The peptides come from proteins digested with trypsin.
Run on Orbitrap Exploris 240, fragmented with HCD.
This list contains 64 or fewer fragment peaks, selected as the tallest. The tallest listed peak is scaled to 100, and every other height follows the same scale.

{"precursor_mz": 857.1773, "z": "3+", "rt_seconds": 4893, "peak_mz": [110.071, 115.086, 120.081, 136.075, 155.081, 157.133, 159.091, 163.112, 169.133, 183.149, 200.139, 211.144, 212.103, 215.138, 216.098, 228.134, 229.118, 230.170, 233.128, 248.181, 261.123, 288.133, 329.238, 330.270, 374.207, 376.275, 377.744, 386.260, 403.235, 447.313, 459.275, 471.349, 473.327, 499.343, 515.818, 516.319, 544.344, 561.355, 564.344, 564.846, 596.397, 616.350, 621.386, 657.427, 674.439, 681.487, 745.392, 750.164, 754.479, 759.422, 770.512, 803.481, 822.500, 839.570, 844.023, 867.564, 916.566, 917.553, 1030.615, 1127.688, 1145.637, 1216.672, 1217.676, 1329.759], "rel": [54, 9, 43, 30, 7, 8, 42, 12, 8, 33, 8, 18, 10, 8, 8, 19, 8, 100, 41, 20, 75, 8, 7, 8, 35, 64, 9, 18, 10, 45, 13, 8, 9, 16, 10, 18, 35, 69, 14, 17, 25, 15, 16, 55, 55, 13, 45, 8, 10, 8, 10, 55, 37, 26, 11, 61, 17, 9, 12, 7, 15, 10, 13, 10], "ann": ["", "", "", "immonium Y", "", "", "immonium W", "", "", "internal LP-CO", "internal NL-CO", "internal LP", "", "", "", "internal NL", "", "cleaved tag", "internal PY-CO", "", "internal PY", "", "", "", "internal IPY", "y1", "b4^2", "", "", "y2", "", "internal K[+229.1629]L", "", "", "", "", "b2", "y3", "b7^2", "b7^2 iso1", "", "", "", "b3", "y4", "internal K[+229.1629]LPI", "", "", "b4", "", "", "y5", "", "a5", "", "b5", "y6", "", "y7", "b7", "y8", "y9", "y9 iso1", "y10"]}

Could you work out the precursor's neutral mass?
2568.510 Da, i.e. (m/z − 1.00728) × 3.

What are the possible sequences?
* WK[+229.1629]LPIPYILADNLELNAK[+229.1629] (0.99)

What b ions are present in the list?
b2, b3, b4, b5 and b7.